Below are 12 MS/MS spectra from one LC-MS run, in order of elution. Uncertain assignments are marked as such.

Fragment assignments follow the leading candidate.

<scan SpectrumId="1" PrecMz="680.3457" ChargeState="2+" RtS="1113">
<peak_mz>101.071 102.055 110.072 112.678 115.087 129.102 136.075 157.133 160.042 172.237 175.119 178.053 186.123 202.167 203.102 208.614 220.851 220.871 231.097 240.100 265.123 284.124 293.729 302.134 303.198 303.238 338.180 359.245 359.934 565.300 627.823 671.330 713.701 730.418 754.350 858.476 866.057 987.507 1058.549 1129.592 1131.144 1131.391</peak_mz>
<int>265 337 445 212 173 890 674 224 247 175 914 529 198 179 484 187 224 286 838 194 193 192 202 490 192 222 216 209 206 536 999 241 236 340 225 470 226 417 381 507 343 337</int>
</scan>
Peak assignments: 175.119: y1, 730.418: y6, 858.476: y7, 987.507: y8, 1058.549: y9, 1129.592: y10, 565.300: y10++, 231.097: b2, 302.134: b3, 284.124: b3-H2O, 203.102: a2, 101.071: immonium Q, 102.055: immonium E
Putative peptide: TEAAEQNKEAIR - almost certain
Calculated mass: 1358.6790 Da | Backbone bonds with an ion: 6 of 11 | Order not fixed by the main ion series: T1-E2, N7-I11

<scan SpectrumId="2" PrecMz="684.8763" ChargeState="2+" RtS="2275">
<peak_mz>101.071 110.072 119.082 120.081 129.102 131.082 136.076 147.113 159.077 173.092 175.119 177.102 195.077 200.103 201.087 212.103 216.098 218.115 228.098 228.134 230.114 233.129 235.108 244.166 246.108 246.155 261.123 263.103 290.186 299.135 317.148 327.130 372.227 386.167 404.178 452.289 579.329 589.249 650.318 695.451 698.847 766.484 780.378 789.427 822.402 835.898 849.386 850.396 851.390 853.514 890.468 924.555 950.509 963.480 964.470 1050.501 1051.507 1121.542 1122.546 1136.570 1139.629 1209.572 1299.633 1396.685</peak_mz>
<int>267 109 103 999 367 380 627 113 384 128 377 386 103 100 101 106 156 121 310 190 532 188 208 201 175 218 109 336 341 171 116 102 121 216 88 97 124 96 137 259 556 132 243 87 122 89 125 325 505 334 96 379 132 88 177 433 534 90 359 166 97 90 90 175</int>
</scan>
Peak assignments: 147.113: y1, 244.166: y2, 372.227: y4, 695.451: y7, 766.484: y8, 853.514: y9, 924.555: y10, 1139.629: y12, 159.077: b2, 230.114: b3, 317.148: b4, 129.102: y1-H2O, 212.103: b3-H2O, 299.135: b4-H2O, 131.082: a2, 452.289: int(PILGA), 101.071: immonium Q
Putative peptide: SAASQASAPILGAPK - almost certain
Calculated mass: 1367.7409 Da | Backbone bonds with an ion: 10 of 14 | Order not fixed by the main ion series: S1-A2, P9-L11, G12-A13

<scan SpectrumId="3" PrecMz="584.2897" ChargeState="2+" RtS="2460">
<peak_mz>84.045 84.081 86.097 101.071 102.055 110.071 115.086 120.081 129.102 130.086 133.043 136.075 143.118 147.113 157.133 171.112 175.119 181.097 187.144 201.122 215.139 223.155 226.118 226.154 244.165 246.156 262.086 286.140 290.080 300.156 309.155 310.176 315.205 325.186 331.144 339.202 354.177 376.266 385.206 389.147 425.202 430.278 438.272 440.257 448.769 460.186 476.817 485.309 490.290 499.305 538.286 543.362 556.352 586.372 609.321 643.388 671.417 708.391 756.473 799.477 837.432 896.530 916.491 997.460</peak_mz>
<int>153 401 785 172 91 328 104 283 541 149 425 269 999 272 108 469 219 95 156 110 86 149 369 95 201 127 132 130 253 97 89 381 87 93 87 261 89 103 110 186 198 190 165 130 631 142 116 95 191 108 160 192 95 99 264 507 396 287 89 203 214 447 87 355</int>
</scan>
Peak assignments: 147.113: y1, 310.176: y2, 425.202: y3, 538.286: y4, 609.321: y5, 708.391: y6, 837.432: y7, 997.460: y8, 171.112: b2, 331.144: b3, 460.186: b4, 129.102: y1-H2O, 130.086: y1-NH3, 143.118: a2, 300.156: int(EVA), 389.147: int(VC(+57.02)E), 84.045: immonium E-H2O, 84.081: immonium K-NH3, 86.097: immonium L/I, 102.055: immonium E, 133.043: immonium C(cam), 136.075: immonium Y
Putative peptide: AVC(+57.02)EVALDYK - almost certain
Calculated mass: 1166.5642 Da | Backbone bonds with an ion: 8 of 9 | Order not fixed by the main ion series: A1-V2

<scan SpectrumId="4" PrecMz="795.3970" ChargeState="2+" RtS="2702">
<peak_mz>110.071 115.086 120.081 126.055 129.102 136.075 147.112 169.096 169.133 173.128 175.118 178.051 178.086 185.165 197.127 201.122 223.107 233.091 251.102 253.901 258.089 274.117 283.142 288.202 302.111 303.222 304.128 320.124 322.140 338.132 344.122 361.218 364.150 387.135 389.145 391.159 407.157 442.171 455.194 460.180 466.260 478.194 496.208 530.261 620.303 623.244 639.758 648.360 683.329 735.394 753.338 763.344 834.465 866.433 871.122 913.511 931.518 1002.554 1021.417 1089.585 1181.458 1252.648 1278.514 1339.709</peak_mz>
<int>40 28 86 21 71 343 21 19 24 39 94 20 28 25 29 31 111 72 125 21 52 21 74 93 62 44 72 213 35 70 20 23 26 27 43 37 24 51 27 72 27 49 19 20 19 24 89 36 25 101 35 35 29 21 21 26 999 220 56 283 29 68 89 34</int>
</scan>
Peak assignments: 175.118: y1, 361.218: y3, 648.360: y6, 735.394: y7, 834.465: y8, 931.518: y9, 466.260: y9++, 1002.554: y10, 1089.585: y11, 1252.648: y12, 251.102: b2, 338.132: b3, 913.511: y9-H2O, 233.091: b2-H2O, 320.124: b3-H2O, 223.107: a2, 169.096: int(AP), 169.133: int(PV-CO), 173.128: int(SL-CO), 197.127: int(PV), 201.122: int(SL), 304.128: int(YSA-H2O), 322.140: int(YSA), 136.075: immonium Y
Putative peptide: YSSYSAPVSSSLSVR - almost certain
Calculated mass: 1588.7733 Da | Backbone bonds with an ion: 10 of 14 | Order not fixed by the main ion series: Y1-S2, S10-L12, S13-V14

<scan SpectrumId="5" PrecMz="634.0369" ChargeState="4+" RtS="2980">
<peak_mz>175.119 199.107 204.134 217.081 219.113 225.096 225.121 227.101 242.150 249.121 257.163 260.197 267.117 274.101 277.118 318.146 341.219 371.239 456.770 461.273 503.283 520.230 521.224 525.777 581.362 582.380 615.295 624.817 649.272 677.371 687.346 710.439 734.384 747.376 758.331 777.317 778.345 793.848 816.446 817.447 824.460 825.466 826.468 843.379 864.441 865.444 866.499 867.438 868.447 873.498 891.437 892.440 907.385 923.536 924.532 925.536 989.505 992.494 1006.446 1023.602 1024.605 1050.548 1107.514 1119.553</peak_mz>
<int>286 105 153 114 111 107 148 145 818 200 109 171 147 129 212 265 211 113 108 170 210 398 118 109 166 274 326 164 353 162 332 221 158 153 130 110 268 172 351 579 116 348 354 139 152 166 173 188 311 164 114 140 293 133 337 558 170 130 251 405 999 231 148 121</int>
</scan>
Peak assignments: 175.119: y1, 520.230: y4, 649.272: y5, 758.331: b13++, 793.848: b14++, 843.379: b15++
Putative peptide: C(+57.02)FEKN(+0.98)EAIQAAHDAVAQEGQC(+57.02)R - about even; else C(+57.02)FEKNEAIQ(+0.98)AAHDAVAQEGQC(+57.02)R - less likely
The fragments leave the site open.

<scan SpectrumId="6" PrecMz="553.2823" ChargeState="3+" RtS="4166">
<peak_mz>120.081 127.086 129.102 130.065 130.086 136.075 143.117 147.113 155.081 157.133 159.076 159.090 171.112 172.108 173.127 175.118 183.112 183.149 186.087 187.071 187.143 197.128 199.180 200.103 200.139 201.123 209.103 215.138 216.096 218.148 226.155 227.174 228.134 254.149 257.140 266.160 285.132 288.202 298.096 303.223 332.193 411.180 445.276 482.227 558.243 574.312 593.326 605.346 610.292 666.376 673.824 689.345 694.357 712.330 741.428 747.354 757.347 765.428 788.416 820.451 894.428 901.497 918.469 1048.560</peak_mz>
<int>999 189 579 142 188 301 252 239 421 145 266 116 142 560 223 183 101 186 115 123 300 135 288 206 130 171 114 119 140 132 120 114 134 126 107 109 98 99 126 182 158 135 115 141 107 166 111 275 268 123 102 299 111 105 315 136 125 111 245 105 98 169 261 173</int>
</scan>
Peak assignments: 147.113: y1, 218.148: y2, 332.193: y3, 445.276: y4, 574.312: y5, 689.345: y6, 788.416: y7, 901.497: y8, 1048.560: y9, 593.326: y10++, 200.103: b2, 757.347: b6, 129.102: y1-H2O, 130.086: y1-NH3, 200.139: y2-H2O, 201.123: y2-NH3, 712.330: b12-NH3++, 747.354: b13-H2O++, 172.108: a2, 411.180: int(LC(+57.02)H), 120.081: immonium F
Putative peptide: (+57.02)-AALC(+57.02)HFIVDELNAK - more likely than not

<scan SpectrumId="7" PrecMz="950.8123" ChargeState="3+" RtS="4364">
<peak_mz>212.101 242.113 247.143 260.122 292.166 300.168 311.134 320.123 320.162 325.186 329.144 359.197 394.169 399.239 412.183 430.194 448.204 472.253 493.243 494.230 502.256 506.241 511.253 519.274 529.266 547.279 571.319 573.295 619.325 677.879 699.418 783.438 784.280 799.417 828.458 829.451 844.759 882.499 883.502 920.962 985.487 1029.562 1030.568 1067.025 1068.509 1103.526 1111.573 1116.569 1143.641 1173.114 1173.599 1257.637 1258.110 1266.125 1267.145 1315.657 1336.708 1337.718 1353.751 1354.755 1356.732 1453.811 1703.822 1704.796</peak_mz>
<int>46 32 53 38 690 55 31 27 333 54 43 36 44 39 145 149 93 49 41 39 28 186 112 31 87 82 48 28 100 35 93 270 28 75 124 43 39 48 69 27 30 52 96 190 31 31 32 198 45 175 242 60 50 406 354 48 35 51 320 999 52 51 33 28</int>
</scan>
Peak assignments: 699.418: y6, 828.458: y7, 472.253: y8++, 1103.526: y9, 799.417: y13++, 920.962: y15++, 985.487: y16++, 1067.025: y17++, 1116.569: y18++, 1173.114: y19++, 1266.125: y20++, 1315.657: y21++, 320.162: b2, 506.241: b3, 619.325: b4, 1257.637: y20-NH3++, 292.166: a2, 399.239: int(VWL)
Putative peptide: (+57.02)-YVWLVYEQDRPLKC(+57.02)DEPILSNR - more likely than not

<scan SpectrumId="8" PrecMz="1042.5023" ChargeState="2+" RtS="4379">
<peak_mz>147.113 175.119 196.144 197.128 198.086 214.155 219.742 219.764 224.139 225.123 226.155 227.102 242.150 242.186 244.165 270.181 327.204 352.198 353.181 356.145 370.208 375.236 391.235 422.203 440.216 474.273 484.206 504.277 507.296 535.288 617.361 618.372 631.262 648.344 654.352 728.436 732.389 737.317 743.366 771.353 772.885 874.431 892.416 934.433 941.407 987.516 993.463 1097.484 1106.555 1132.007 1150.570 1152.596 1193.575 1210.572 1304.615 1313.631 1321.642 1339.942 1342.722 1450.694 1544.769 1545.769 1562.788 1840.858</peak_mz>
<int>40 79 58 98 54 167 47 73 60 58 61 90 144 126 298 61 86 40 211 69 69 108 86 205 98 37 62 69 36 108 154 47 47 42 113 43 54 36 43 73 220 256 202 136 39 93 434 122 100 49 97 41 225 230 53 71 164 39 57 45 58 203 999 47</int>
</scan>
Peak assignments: 147.113: y1, 244.165: y2, 391.235: y3, 648.344: y5, 874.431: y7, 987.516: y8, 1150.570: y9, 1313.631: y10, 1450.694: y11, 270.181: b2, 327.204: b3, 474.273: b4, 771.353: b6, 934.433: b7, 1097.484: b8, 1210.572: b9, 1840.858: b14, 226.155: y2-H2O, 242.186: a2, 743.366: a6, 356.145: int(PEE), 440.216: int(YYL), 484.206: int(PEEQ)
Putative peptide: (+57.02)-VLGFC(+57.02)HYYLPEEQFPK - more likely than not

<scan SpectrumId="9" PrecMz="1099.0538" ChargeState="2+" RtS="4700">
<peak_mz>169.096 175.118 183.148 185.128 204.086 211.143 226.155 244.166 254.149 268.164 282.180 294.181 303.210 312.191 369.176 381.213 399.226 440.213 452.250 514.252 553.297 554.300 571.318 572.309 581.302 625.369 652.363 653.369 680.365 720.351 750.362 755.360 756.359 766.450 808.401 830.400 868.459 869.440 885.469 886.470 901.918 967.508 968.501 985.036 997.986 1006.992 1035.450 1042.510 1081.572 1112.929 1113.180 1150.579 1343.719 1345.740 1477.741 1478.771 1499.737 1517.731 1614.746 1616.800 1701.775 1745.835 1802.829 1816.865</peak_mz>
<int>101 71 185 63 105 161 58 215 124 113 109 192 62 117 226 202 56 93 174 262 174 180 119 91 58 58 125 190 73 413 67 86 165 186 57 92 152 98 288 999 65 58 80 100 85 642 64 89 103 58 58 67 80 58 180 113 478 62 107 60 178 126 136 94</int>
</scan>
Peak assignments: 294.181: y2, 381.213: y3, 452.250: y4, 581.302: y5, 680.365: y6, 1477.741: y15, 1614.746: y16, 1701.775: y17, 1802.829: y18, 901.918: y18++, 1006.992: y20++, 1042.510: y21++, 185.128: b2, 282.180: b3, 720.351: b7, 1517.731: b16, 1616.800: b17, 1745.835: b18, 1816.865: b19, 997.986: y20-H2O++, 1499.737: b16-H2O, 312.191: int(PIT)
Putative peptide: LAPITSDPTEATAVGAVEASFK, carrying a sodium ion in place of a proton (+21.982 Da) at an undetermined site - highly likely

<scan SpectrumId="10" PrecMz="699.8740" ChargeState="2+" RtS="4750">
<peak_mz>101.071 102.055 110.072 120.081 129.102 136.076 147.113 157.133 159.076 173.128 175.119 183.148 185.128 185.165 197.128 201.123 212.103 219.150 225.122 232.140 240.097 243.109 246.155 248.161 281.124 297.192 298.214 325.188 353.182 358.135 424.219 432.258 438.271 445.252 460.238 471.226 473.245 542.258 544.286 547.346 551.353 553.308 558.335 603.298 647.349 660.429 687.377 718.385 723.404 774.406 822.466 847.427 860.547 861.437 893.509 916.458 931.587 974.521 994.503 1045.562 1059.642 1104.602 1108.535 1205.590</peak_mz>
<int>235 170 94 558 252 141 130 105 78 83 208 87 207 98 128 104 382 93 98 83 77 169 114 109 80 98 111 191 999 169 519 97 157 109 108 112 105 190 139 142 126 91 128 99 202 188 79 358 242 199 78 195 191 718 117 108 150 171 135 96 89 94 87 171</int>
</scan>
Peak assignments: 212.103: b3, 325.188: b4, 438.271: b5, 551.353: b6, 723.404: b8, 822.466: b9, 893.509: b10, 1104.602: b12, 297.192: a4, 102.055: immonium E, 120.081: immonium F
Putative peptide: PGGLLLGDVAPNFE - highly likely
Calculated mass: 1397.7191 Da | Backbone bonds with an ion: 8 of 13 | Order not fixed by the main ion series: P1-G3, G7-D8, P11-N12, F13-E14

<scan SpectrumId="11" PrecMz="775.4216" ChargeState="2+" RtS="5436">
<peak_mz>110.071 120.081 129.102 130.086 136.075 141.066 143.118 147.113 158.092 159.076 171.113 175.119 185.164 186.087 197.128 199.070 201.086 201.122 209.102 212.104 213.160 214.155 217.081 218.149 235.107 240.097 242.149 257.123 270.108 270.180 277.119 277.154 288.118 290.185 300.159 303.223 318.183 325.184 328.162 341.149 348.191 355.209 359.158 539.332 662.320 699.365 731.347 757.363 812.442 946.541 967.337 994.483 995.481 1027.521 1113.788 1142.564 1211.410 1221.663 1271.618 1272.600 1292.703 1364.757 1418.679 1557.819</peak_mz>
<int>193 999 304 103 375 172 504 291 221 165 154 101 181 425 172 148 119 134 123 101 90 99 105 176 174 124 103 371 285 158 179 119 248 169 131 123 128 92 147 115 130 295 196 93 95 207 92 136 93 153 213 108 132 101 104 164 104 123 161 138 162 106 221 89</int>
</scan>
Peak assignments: 147.113: y1, 946.541: y8, 1221.663: y10, 1292.703: y11, 186.087: b2, 257.123: b3, 328.162: b4, 129.102: y1-H2O, 130.086: y1-NH3, 240.097: b3-NH3, 1271.618: b12-H2O, 1272.600: b12-NH3, 158.092: a2, 120.081: immonium F
Putative peptide: NAAAFQETLETLIK with an M+1 precursor - more likely than not

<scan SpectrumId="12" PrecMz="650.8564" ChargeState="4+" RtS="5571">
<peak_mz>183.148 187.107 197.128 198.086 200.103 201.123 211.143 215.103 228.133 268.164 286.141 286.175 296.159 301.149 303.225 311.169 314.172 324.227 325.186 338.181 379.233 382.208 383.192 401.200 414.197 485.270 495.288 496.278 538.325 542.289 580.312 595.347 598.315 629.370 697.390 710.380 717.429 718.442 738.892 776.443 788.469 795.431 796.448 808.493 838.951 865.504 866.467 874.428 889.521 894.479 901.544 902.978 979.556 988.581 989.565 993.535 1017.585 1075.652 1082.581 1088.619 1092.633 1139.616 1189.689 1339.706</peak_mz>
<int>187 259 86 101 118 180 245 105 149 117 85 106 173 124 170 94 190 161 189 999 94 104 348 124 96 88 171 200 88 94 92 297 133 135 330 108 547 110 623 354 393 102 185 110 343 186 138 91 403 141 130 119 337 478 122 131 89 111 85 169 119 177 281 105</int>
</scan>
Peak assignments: 338.181: y2, 595.347: y10++, 710.380: y12++, 738.892: y13++, 795.431: y14++, 838.951: y15++, 902.978: y16++, 301.149: b2, 598.315: b5, 697.390: b6, 796.448: b7, 894.479: y16-NH3++, 580.312: b5-H2O, 993.535: b9-H2O, 401.200: int(IGTE)
Putative peptide: (+57.02)-DKPVTVVQSIGTEVIGTLRPDYR - less likely; else DK(+57.02)PVTVVQSIGTEVIGTLRPDYR - less likely; else D(+57.02)KPVTVVQSIGTEVIGTLRPDYR - less likely
The fragments leave the site open.

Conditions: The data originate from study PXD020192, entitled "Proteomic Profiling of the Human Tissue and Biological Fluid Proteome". Sample origin: Homo sapiens. Conditions of this sample: material: medulla oblongata; clinical group: normal. Cleaved with trypsin. Instrument: Q Exactive HF, HCD.